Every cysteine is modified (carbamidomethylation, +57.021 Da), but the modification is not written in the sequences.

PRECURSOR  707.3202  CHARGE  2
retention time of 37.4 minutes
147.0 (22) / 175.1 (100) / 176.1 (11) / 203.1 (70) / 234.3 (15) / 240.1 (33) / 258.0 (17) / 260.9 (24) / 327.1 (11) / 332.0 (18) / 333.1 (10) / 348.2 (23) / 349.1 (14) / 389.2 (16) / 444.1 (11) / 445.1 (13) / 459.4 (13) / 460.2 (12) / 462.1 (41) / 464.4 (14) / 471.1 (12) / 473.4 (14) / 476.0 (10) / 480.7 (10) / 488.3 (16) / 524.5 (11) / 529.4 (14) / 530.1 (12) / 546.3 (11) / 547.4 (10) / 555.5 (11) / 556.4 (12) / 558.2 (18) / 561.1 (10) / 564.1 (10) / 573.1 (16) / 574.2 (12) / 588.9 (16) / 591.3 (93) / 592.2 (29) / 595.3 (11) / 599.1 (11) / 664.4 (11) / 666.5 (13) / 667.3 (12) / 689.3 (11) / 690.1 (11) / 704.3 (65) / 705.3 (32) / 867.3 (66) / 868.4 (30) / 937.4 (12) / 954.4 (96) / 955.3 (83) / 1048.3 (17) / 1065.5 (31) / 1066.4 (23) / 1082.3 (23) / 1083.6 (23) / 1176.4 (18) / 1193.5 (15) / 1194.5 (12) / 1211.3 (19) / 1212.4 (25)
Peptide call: AMEQSYIENNSK
Conf.: 99%
Calculated monoisotopic mass: 1412.6242 Da
Precursor error: +1.2 ppm
Intensity explained: 51%
Bonds covered: 9 of 11
Protein match: Stage V sporulation protein D (HMPREF0389_00303, D6GRU7)
Residues: 249-260
Measured neutral mass: 1412.626 Da
Stretches of unproven order: A1-M2, N10-S11
Identified fragments:
y1: 147.0
a2: 175.1
b2: 203.1
b3: 332.0
y3: 348.2
y4-H2O: 444.1
y4: 462.1
y5: 591.3
y5 iso1: 592.2
y6: 704.3
y6 iso1: 705.3
y7: 867.3
y7 iso1: 868.4
y8-NH3: 937.4
y8: 954.4
b9-H2O: 1048.3
y9: 1082.3
y10: 1211.3

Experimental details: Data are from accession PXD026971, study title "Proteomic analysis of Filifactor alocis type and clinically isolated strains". The sample comes from Filifactor alocis. Plate-grown cells (FAA, anaerobic, 3 days) suspended in PBS, digested with PreOmics iST kit; nano-LC C18 (EASY-Spray) 110 min gradient, Orbitrap Fusion DDA, HCD ion trap MS/MS; pooled reference sample for Progenesis label-free quantification. The protease here was trypsin. Tandem mass spectra were obtained on Orbitrap Fusion by means of HCD fragmentation. MS2 resolution: low (0.5 m/z tolerance).